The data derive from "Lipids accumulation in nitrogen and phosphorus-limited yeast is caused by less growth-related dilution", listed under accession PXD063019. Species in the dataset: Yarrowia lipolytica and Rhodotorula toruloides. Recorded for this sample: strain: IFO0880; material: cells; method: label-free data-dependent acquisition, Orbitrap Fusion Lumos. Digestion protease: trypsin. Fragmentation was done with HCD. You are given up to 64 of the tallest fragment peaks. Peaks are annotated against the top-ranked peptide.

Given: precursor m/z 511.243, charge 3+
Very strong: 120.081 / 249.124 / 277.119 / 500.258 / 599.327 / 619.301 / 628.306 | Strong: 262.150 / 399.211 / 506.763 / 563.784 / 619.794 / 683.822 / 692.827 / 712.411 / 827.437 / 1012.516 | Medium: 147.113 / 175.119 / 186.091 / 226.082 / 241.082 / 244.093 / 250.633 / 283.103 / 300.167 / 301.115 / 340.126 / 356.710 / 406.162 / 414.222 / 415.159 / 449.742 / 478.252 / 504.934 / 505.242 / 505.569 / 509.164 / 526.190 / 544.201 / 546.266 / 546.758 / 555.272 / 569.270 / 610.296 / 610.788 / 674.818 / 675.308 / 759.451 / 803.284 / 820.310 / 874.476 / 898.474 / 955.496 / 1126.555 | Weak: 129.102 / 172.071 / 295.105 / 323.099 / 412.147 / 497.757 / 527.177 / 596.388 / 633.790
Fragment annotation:
immonium F 120.08
int. NG 172.07
y1 175.12
int. EN-H2O 226.08
int. EN 244.09
a2 249.12
y4^2 250.63
y2 262.15
b2 277.12
int. ENG-H2O 283.10
y5^2 300.17
int. ENG 301.12
y6^2 356.71
y3 399.21
b3 406.16
y7^2 414.22
y8^2 449.74
y9^2 478.25
y10-H2O^2 497.76
y4 500.26
precursor-H2O^3 505.24
precursor-NH3^3 505.57
y10^2 506.76
y11-NH3^2 555.27
y11^2 563.78
y5 599.33
y12-H2O^2 619.30
y12-NH3^2 619.79
y12^2 628.31
y13-H2O^2 683.82
y13^2 692.83
y6 712.41
b8-NH3 803.28
b8 820.31
y7 827.44
y8 898.47
y9 955.50
y10 1012.52
y11 1126.56
Possible sequences:
* FEENGGADIVTHSR (confidence 99%)
Calculated mass: 1530.7063 Da | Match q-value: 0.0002 | Neutral mass: 1530.707 Da | Order not shown by the fragments: none